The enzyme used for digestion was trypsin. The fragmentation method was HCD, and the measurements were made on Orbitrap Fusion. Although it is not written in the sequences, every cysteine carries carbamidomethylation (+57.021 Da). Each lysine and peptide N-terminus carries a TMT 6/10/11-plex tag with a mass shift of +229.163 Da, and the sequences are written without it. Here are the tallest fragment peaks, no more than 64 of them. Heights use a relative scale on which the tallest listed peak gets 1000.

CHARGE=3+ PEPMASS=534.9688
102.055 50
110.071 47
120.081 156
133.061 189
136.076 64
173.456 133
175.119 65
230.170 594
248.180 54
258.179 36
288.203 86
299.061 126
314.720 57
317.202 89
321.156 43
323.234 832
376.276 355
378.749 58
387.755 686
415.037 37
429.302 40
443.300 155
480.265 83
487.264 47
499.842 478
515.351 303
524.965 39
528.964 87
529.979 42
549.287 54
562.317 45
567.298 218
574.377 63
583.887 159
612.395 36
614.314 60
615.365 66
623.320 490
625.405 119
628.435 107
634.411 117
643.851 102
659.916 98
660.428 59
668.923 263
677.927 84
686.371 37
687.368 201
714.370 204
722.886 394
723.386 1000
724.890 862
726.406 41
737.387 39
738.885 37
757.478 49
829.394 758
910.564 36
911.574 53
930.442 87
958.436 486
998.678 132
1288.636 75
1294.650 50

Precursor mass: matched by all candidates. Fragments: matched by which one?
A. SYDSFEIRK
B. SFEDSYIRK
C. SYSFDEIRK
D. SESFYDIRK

The peptide is SYSFDEIRK (C). Compare the matched b and y ions: 10 for A, 6 for B, 12 for C and 6 for D.

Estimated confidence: very high, 99%
What each peak is: 102.055 -> immonium E; 120.081 -> immonium F; 136.076 -> immonium Y; 230.170 -> tag ion; 258.179 -> y2-NH3++; 314.720 -> y3-NH3++; 317.202 -> b1+; 323.234 -> y3++; 376.276 -> y1+; 378.749 -> y4-H2O++; 387.755 -> y4++; 480.265 -> b2+; 515.351 -> y2-NH3+; 528.964 -> precursor-H2O+++; 549.287 -> b3-H2O+; 562.317 -> y7++; 567.298 -> b3+; 614.314 -> b8++; 628.435 -> y3-NH3+; 643.851 -> y8++; 686.371 -> a4+; 714.370 -> b4+; 757.478 -> y4-NH3+; 829.394 -> b5+; 930.442 -> a6+; 958.436 -> b6+